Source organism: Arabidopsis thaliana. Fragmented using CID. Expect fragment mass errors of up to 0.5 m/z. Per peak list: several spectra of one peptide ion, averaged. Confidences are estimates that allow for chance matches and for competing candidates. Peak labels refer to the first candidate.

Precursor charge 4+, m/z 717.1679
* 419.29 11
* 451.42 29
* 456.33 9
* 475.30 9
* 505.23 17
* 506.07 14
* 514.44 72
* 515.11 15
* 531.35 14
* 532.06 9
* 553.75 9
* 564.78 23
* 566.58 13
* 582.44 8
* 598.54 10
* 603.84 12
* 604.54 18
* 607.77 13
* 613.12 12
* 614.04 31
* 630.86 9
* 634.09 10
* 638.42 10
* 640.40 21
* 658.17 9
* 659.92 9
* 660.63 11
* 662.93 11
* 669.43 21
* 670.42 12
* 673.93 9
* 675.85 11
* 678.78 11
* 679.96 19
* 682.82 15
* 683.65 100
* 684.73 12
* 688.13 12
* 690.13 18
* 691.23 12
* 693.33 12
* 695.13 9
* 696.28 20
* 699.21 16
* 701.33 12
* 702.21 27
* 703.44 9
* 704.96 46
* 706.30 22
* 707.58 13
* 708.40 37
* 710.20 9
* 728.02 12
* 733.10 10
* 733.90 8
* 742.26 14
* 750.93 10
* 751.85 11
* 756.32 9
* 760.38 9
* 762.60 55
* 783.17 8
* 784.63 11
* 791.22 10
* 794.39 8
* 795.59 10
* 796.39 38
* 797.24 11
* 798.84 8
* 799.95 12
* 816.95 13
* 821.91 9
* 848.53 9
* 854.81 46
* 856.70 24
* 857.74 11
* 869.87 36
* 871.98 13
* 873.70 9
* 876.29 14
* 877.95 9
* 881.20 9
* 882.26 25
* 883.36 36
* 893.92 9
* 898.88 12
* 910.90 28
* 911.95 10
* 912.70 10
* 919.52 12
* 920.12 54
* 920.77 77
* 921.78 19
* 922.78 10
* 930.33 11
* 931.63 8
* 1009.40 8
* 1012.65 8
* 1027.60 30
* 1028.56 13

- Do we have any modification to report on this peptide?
  The answer is yes: an iTRAQ 8-plex tag on the N-terminus, an iTRAQ 8-plex tag on K1, carbamidomethylation on C15 and an iTRAQ 8-plex tag on K18.

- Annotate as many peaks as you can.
  y1 +K(+304.21) (451.42), y2 +M (582.44), y3 +S (669.43), y6 +PTC(+57.02) (1027.60), y6(2+) (514.44), y9(2+) +AFT (673.93), y11(2+) +PG (750.93), b7(2+) (683.65), b10(2+) +PGA (796.39), b11(2+) +F (869.87), b12(2+) +T (920.12), y3+i (670.42), y6+i (1028.56)

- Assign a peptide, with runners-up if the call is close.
  (+304.21)-K(+304.21)VILFGVPGAFTPTC(+57.02)SMK(+304.21)
Estimated confidence: near certain